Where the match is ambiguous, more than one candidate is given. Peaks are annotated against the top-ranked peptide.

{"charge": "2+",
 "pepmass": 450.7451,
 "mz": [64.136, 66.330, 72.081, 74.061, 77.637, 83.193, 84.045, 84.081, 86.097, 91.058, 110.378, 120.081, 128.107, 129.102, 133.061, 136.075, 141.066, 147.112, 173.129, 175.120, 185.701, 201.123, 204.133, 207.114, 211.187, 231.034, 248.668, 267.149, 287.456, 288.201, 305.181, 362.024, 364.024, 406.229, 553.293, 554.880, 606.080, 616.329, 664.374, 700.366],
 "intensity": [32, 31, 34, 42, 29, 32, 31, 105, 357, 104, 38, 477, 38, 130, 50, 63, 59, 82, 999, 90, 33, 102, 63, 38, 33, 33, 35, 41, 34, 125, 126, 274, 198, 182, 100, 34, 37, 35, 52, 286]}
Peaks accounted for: {"74.061": "imm(T)", "84.081": "imm(K-NH3)", "86.097": "imm(L/I)", "120.081": "imm(F)", "129.102": "y1-H2O", "147.112": "y1", "173.129": "a2", "201.123": "b2", "204.133": "y2", "305.181": "y3", "406.229": "y4", "553.293": "y5", "700.366": "y6"}
Putative peptide: SIFFTTGK - 99%
Theoretical neutral mass: 899.4753 Da | Backbone bonds with an ion: 6 of 7 | Observed mass: 899.476 Da

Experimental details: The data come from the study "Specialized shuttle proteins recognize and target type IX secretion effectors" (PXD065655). The sample derives from Flavobacterium johnsoniae. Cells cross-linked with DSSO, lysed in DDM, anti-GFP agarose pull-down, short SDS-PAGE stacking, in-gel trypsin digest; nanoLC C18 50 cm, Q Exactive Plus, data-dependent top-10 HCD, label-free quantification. Sample details: strain: CJ1827 (streptomycin-resistant derivative of ATCC 17061); material: cell lysate; medium: Casitone Yeast Extract (CYE); extract: anti-GFP co-immunoprecipitation after DSSO cross-linking. The protease used was trypsin. Spectra were acquired on Q Exactive Plus. The software merged each recognised isotope cluster into one peak at charge 1.